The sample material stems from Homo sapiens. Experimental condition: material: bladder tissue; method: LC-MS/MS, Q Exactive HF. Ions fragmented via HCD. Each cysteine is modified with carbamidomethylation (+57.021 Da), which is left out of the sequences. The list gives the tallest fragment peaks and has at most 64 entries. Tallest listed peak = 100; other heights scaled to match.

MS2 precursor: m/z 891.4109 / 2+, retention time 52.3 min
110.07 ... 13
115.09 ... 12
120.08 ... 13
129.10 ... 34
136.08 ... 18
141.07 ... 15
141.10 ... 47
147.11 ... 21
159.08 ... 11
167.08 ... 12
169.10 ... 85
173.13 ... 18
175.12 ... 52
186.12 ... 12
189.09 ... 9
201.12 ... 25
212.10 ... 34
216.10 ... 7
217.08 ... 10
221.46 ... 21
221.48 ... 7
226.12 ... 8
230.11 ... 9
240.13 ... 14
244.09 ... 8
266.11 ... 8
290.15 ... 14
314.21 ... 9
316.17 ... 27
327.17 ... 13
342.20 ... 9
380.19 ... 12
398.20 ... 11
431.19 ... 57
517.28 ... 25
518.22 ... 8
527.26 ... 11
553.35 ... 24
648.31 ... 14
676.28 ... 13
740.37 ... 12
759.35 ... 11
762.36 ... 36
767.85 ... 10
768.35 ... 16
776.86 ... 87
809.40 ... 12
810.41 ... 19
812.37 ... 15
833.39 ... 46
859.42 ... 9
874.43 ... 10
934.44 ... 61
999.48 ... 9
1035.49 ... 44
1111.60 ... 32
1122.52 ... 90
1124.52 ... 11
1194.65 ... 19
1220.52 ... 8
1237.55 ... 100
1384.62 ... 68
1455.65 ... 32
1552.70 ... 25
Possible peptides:
#1 GTAPAFDSTTANMNLDR [99%]
Chemical formula: C73H116N22O28S
Calculated mass: 1780.8050 Da
Precursor error: +1.3 ppm
Protein: Inositol 1,4,5-trisphosphate-gated calcium channel ITPR3 (ITPR3, Q14573)
Taxon: Homo sapiens
Precursor neutral mass: 1780.807 Da
Order not shown by the fragments: G1-T2, N14-L15
Annotation:
* 175.12 = y1
* 290.15 = y2
* 517.28 = y4
* 648.31 = y5
* 762.36 = y6
* 833.39 = y7
* 934.44 = y8
* 1035.49 = y9
* 1122.52 = y10
* 1237.55 = y11
* 1384.62 = y12
* 1455.65 = y13
* 1552.70 = y14
* 776.86 = y14++
* 812.37 = y15++
* 159.08 = b2
* 230.11 = b3
* 327.17 = b4
* 398.20 = b5
* 1220.52 = y11-NH3
* 767.85 = y14-H2O++
* 768.35 = y14-NH3++
* 141.07 = b2-H2O
* 212.10 = b3-H2O
* 380.19 = b5-H2O
* 527.26 = b6-H2O
* 141.10 = int. AP-CO
* 169.10 = int. AP
* 189.09 = int. ST
* 240.13 = int. APA
* 316.17 = int. PAF
* 431.19 = int. PAFD
* 518.22 = int. PAFDS
* 120.08 = imm. F